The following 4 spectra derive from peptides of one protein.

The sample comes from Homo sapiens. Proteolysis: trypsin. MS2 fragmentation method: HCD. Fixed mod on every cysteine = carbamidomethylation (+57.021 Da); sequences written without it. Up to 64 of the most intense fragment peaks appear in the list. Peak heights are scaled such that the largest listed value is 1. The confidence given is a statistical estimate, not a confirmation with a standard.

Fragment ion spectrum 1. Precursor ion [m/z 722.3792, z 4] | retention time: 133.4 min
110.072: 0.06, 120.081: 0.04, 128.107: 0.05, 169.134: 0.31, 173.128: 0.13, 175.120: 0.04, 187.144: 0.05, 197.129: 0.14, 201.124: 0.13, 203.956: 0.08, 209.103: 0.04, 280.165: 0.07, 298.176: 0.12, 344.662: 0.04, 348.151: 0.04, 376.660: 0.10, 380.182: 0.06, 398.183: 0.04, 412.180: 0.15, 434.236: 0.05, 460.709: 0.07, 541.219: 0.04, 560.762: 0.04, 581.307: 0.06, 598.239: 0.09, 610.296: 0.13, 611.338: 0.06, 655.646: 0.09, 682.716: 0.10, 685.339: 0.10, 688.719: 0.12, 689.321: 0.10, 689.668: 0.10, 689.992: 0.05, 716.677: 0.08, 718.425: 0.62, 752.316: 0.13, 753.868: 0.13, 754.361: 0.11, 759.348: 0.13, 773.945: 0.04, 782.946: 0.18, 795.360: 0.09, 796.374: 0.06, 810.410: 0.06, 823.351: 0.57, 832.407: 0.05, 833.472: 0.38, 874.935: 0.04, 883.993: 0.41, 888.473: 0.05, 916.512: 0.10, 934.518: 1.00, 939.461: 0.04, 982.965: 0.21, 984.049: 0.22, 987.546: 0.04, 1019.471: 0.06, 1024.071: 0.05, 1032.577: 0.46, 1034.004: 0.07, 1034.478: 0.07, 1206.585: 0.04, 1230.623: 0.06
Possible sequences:
1. AHNM[Oxidation]AGPGAPVTTTEPVTVQEILQRPR	0.99
Fragment annotation:
m/z 175.12: y1 +R
m/z 718.43: y12++
m/z 782.95: y13++ +E
m/z 833.47: y14++ +T
m/z 883.99: y15++ +T
m/z 934.52: y16++ +T
m/z 984.05: y17++ +V
m/z 1032.58: y18++ +P
m/z 688.72: y18+++
m/z 209.10: b2 +AH
m/z 541.22: b5 +NM[Oxidation]A
m/z 598.24: b6 +G
m/z 348.15: b7++ +P
m/z 752.32: b8 +G
m/z 376.66: b8++
m/z 823.35: b9 +A
m/z 412.18: b9++
m/z 460.71: b10++ +P
m/z 1019.47: b11 +V
m/z 560.76: b12++ +T
m/z 773.95: y13-H2O++
m/z 1024.07: y18-NH3++
m/z 795.36: a9
m/z 169.13: int(PV-CO)
m/z 173.13: int(VT-CO)
m/z 197.13: int(PV)
m/z 201.12: int(VT)
m/z 280.17: int(PVT-H2O)
m/z 298.18: int(PVT)
m/z 110.07: immonium H

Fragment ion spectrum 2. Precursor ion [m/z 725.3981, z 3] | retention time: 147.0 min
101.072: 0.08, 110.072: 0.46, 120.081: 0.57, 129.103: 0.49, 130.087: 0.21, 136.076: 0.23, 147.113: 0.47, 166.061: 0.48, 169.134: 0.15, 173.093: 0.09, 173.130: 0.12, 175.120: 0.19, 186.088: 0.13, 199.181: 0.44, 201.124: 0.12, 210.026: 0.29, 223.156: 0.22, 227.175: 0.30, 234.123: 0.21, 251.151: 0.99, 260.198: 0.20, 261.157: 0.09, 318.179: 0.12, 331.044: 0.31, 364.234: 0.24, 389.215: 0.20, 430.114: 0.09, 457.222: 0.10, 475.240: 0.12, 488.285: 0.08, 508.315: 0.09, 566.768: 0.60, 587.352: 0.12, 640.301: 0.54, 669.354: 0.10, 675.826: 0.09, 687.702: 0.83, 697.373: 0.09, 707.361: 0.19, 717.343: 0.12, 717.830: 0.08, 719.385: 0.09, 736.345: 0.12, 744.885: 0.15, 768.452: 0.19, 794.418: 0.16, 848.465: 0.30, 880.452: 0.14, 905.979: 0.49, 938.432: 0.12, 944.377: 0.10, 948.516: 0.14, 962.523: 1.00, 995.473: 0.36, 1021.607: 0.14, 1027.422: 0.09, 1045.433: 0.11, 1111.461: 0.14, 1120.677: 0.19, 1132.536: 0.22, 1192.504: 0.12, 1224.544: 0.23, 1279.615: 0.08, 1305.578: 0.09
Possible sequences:
1. IHLDCPGRIPDTIVVVAGNK	0.99
Fragment annotation:
m/z 147.11: y1 +K
m/z 261.16: y2 +N
m/z 318.18: y3 +G
m/z 389.22: y4 +A
m/z 488.29: y5 +V
m/z 587.35: y6 +V
m/z 768.45: y15++
m/z 848.47: y16++ +C
m/z 905.98: y17++ +D
m/z 962.52: y18++ +L
m/z 687.70: y19+++ +H
m/z 251.15: b2 +IH
m/z 364.23: b3 +L
m/z 736.35: b6 +DCP
m/z 475.24: b8++ +GR
m/z 744.89: b13++
m/z 794.42: b14++ +V
m/z 129.10: y1-H2O
m/z 130.09: y1-NH3
m/z 948.52: b18-H2O++
m/z 223.16: a2
m/z 110.07: immonium H

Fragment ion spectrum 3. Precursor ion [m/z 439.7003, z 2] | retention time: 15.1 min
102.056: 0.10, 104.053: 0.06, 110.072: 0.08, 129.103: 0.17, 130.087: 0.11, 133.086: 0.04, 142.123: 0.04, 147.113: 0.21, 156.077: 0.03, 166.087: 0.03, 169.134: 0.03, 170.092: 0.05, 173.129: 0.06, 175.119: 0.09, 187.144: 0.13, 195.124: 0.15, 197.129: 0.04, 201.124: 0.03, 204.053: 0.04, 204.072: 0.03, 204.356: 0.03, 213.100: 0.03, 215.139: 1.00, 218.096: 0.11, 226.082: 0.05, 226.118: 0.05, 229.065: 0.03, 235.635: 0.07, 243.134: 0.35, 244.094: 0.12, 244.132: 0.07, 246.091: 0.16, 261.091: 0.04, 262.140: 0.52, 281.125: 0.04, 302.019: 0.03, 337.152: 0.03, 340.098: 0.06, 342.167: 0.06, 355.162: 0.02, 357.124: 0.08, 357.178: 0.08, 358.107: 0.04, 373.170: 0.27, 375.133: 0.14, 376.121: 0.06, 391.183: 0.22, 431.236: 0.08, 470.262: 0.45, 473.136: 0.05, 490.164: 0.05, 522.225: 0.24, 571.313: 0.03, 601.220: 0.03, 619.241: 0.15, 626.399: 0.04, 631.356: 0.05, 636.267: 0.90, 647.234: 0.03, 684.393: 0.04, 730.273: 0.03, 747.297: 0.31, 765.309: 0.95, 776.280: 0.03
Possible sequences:
1. IENMEDK	0.99
Fragment annotation:
m/z 147.11: y1 +K
m/z 262.14: y2 +D
m/z 391.18: y3 +E
m/z 522.23: y4 +M
m/z 636.27: y5 +N
m/z 765.31: y6 +E
m/z 243.13: b2 +IE
m/z 357.18: b3 +N
m/z 129.10: y1-H2O
m/z 130.09: y1-NH3
m/z 244.13: y2-H2O
m/z 373.17: y3-H2O
m/z 619.24: y5-NH3
m/z 747.30: y6-H2O
m/z 215.14: a2
m/z 218.10: int(NM-CO)
m/z 226.08: int(EN-H2O)
m/z 244.09: int(EN)
m/z 246.09: int(NM)
m/z 261.09: int(ME)
m/z 357.12: int(ENM-H2O)
m/z 358.11: int(MED-H2O)
m/z 375.13: int(ENM)
m/z 376.12: int(MED)
m/z 490.16: int(NMED)
m/z 102.06: immonium E
m/z 104.05: immonium M

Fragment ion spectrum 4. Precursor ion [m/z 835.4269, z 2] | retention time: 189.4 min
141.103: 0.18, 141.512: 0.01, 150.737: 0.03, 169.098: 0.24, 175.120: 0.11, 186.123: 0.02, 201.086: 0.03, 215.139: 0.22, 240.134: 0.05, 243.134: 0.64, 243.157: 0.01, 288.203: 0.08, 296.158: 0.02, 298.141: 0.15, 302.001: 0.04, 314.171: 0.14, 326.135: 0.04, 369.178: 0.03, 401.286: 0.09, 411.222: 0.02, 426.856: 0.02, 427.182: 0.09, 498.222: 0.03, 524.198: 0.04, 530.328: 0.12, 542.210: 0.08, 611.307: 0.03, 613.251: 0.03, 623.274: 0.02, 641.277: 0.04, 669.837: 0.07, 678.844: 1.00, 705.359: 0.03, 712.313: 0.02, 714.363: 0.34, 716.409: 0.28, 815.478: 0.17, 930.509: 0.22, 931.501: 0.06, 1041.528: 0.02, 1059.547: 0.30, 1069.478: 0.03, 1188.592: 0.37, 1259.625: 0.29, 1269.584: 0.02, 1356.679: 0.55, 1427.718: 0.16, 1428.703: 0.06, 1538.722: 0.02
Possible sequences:
1. LEAPAEEDVWEILR	0.99
Fragment annotation:
m/z 175.12: y1 +R
m/z 288.20: y2 +L
m/z 401.29: y3 +I
m/z 530.33: y4 +E
m/z 716.41: y5 +W
m/z 815.48: y6 +V
m/z 930.51: y7 +D
m/z 1059.55: y8 +E
m/z 1188.59: y9 +E
m/z 1259.63: y10 +A
m/z 1356.68: y11 +P
m/z 678.84: y11++
m/z 1427.72: y12 +A
m/z 714.36: y12++
m/z 243.13: b2 +LE
m/z 314.17: b3 +A
m/z 411.22: b4 +P
m/z 611.31: b6 +AE
m/z 1041.53: y8-H2O
m/z 669.84: y11-H2O++
m/z 705.36: y12-H2O++
m/z 296.16: b3-H2O
m/z 215.14: a2
m/z 141.10: int(AP-CO)
m/z 169.10: int(AP)
m/z 201.09: int(EA)
m/z 240.13: int(APA)
m/z 298.14: int(EAP)
m/z 369.18: int(EAPA)
m/z 427.18: int(PAEE)
m/z 542.21: int(PAEED)
m/z 641.28: int(PAEEDV)

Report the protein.
Myosin-binding protein C, cardiac-type (MYBPC3, Q14896).

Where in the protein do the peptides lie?
LEAPAEEDVWEILR (313-326), IHLDCPGRIPDTIVVVAGNK (647-666), AHNMAGPGAPVTTTEPVTVQEILQRPR (946-972), IENMEDK (1049-1055).

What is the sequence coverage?
Out of 1274 residues, 68; that is 5%.